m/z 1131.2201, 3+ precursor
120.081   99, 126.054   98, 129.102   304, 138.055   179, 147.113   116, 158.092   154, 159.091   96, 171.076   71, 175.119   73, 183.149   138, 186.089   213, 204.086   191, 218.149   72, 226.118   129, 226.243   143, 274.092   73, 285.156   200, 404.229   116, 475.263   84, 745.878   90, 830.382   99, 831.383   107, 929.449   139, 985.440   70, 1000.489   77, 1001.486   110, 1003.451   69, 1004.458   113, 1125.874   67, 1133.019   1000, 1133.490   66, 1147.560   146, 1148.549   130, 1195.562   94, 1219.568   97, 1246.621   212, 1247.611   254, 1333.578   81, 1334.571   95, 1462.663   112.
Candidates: no reliable match

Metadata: The sample under study is from Homo sapiens. Sample details: material: ancient tooth. The peptides result from digestion with trypsin. The peptides were measured on Orbitrap Exploris 480.